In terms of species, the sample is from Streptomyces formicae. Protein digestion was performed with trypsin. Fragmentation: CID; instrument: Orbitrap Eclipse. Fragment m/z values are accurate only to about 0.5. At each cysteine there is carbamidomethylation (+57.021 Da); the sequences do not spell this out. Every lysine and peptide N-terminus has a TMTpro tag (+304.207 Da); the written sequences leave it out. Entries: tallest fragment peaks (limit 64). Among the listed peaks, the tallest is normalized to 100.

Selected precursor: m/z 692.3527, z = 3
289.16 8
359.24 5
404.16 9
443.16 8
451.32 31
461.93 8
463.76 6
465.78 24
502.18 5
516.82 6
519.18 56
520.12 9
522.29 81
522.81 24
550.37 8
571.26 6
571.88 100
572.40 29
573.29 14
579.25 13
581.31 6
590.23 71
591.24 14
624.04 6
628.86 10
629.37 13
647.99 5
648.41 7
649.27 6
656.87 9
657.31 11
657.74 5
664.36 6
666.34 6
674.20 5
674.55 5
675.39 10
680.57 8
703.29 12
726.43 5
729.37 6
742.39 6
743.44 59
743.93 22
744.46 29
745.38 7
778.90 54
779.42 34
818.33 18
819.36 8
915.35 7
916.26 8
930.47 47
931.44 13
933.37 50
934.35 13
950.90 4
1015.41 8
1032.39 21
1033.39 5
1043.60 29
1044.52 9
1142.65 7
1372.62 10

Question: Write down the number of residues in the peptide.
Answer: 14 residues long.

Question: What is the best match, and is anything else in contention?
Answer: YLYWLVDDIADDNR, 99%

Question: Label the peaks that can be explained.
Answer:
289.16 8 y2
359.24 5 ?
404.16 9 y3
443.16 8 ?
451.32 31 ?
461.93 8 ?
463.76 6 ?
465.78 24 b4^2
502.18 5 y4-NH3
516.82 6 y9^2
519.18 56 y4
520.12 9 y4 M+1
522.29 81 b5^2
522.81 24 ?
550.37 8 ?
571.26 6 ?
571.88 100 b6^2
572.40 29 ?
573.29 14 ?
579.25 13 ?
581.31 6 b2
590.23 71 y5
591.24 14 y5 M+1
624.04 6 ?
628.86 10 ?
629.37 13 b7^2
647.99 5 ?
648.41 7 ?
649.27 6 ?
656.87 9 ?
657.31 11 y11-H2O^2
657.74 5 ?
664.36 6 ?
666.34 6 y11^2
674.20 5 ?
674.55 5 ?
675.39 10 ?
680.57 8 ?
703.29 12 y6
726.43 5 b3-H2O
729.37 6 ?
742.39 6 ?
743.44 59 b9^2
743.93 22 ?
744.46 29 ?
745.38 7 ?
778.90 54 b10^2
779.42 34 ?
818.33 18 y7
819.36 8 y7 M+1
915.35 7 y8-H2O
916.26 8 ?
930.47 47 b4
931.44 13 b4 M+1
933.37 50 y8
934.35 13 y8 M+1
950.90 4 b13^2
1015.41 8 y9-NH3
1032.39 21 y9
1033.39 5 y9 M+1
1043.60 29 b5
1044.52 9 b5 M+1
1142.65 7 b6
1372.62 10 b8

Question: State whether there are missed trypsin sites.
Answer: Missed cleavages: none.

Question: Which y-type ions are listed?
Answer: y2, y3, y4, y5, y6, y7, y8, y9 and y11.

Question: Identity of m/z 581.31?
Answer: The ion observed at m/z 581.31 is b2. It represents the first 2 residues (YL), charge 1+.

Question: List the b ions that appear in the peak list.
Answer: b2, b4, b5, b6, b7, b8, b9, b10 and b13.